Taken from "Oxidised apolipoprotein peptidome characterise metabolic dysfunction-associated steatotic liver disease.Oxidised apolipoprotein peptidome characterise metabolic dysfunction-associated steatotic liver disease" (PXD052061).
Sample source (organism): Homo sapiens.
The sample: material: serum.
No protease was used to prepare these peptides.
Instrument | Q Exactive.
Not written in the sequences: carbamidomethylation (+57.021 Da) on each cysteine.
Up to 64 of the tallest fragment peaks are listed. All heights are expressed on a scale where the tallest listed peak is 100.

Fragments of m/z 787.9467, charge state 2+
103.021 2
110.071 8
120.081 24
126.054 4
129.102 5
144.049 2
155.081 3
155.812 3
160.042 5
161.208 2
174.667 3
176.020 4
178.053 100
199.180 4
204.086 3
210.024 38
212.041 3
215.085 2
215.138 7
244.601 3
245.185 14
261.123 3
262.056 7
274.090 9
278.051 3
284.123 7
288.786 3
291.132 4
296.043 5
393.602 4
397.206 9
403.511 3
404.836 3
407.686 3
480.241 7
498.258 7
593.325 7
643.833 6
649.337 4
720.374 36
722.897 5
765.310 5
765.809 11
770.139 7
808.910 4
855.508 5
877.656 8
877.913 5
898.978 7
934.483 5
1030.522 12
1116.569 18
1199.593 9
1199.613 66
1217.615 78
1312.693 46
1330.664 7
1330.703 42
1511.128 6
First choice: PYM(+15.99)KLAPGELTIIL
How sure: 90%
Molecular formula: C74H123N15O20S; Calculated monoisotopic mass: 1573.8790 Da; Bonds covered: 6 of 13; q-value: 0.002; Species: Homo sapiens; Residues whose order the peaks leave open: P1-Y2, M3-L5, P7-L10
Peaks accounted for:
103.021 2 none
110.071 8 none
120.081 24 none
126.054 4 none
129.102 5 none
144.049 2 none
155.081 3 internal PG
155.812 3 none
160.042 5 none
161.208 2 none
174.667 3 none
176.020 4 none
178.053 100 none
199.180 4 none
204.086 3 none
210.024 38 none
212.041 3 none
215.085 2 none
215.138 7 internal LT
244.601 3 none
245.185 14 y2
261.123 3 b2
262.056 7 none
274.090 9 none
278.051 3 none
284.123 7 internal PGE
288.786 3 none
291.132 4 none
296.043 5 none
393.602 4 none
397.206 9 internal PGEL
403.511 3 none
404.836 3 none
407.686 3 none
480.241 7 none
498.258 7 internal PGELT
593.325 7 none
643.833 6 none
649.337 4 b5
720.374 36 b6
722.897 5 none
765.310 5 none
765.809 11 none
770.139 7 none
808.910 4 none
855.508 5 y8
877.656 8 none
877.913 5 none
898.978 7 none
934.483 5 none
1030.522 12 none
1116.569 18 b10
1199.593 9 none
1199.613 66 b11-H2O
1217.615 78 b11
1312.693 46 b12-H2O
1330.664 7 none
1330.703 42 b12
1511.128 6 none